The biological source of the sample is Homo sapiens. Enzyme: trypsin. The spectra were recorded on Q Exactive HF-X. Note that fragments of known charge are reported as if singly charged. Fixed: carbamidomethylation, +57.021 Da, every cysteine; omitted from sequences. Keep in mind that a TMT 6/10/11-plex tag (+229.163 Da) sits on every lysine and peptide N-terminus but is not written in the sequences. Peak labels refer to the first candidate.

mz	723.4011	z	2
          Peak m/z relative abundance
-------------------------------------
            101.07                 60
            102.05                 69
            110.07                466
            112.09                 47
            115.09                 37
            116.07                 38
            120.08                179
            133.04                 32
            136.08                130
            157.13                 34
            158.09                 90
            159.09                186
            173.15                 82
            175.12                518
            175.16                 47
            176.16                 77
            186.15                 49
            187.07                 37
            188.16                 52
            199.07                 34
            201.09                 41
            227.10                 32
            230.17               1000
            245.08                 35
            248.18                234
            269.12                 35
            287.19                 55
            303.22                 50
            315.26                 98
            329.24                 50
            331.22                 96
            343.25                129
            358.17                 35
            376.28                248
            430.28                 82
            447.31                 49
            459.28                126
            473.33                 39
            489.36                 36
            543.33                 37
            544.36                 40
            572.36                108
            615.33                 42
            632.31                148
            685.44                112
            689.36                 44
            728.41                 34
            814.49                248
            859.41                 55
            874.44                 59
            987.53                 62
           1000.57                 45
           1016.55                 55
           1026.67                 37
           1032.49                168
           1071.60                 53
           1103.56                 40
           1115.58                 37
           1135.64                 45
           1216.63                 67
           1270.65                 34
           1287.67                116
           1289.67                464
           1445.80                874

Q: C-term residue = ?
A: R (arginine).

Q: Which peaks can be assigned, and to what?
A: {"175.12": "y1 +R", "632.31": "y5", "874.44": "y7 +LE", "987.53": "y8 +I", "1115.58": "y9 +Q", "331.22": "b1 +T", "459.28": "b2 +Q", "572.36": "b3 +I", "685.44": "b4 +L", "814.49": "b5 +E", "1000.57": "b6 +W", "1071.60": "b7 +A", "158.09": "y1-17", "358.17": "y3-17", "303.22": "a1", "544.36": "a3", "1445.80": "p", "101.07": "immonium Q", "102.05": "immonium E", "112.09": "immonium R-17", "159.09": "immonium W", "230.17": "tag ion"}

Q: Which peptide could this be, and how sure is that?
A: TQILEWAAER (almost certain)

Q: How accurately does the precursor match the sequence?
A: The m/z calculates to 723.4011, so the error is 0.0 ppm.

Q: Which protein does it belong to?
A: Endoglin (ENG, P17813), residues 144 to 153.

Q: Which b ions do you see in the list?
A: b1, b2, b3, b4, b5, b6 and b7.